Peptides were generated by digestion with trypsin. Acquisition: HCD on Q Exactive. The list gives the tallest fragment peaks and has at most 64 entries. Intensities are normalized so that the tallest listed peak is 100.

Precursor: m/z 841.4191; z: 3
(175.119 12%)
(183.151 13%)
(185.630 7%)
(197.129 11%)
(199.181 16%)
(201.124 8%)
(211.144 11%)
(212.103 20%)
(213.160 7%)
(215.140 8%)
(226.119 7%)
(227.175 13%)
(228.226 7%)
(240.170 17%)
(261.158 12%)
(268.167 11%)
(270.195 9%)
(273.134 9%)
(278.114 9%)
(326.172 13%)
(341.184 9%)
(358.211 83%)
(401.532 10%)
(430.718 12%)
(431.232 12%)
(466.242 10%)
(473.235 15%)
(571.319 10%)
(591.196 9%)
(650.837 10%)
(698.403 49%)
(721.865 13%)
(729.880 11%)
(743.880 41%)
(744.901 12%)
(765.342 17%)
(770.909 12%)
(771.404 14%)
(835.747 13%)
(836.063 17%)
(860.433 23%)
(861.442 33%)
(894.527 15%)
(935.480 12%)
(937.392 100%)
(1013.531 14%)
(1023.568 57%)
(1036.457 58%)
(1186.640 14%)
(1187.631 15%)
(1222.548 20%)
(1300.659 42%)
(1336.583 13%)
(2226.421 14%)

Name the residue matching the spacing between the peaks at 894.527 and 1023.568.
The peaks are 129.041 apart, matching glutamate (E) with residue mass 129.043.

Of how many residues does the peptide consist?
21 residues.

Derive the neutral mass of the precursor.
The neutral mass is 2521.235 Da, from (m/z − 1.00728) × 3.

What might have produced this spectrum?
LRPISMPVEYNWVGDYEDPNK
Conf.: probable, 90%

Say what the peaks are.
261.158 (y2), 358.211 (y3), 473.235 (y4), 765.342 (y6), 937.392 (y8), 1036.457 (y9), 1222.548 (y10), 1336.583 (y11), 270.195 (b2), 698.403 (b6), 894.527 (b8), 1023.568 (b9), 1186.640 (b10), 1300.659 (b11), 650.837 (b11^2+), 743.880 (b12^2+), 341.184 (y3-17), 175.119 (b3-18^2+), 835.747 (prec-17^3+), 183.151 (internal-PI-28), 197.129 (internal-PV), 201.124 (internal-IS), 211.144 (internal-PI), 212.103 (internal-PN), 278.114 (internal-YN), 326.172 (internal-PVE)

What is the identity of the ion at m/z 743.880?
The ion b12^2+ accounts for m/z 743.880: the first 12 residues (LRPISMPVEYNW), charge 2+.

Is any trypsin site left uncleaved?
None.

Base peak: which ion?
The ion y8 gives the peak at m/z 937.392; it corresponds to the last 8 residues (GDYEDPNK), charge 1+.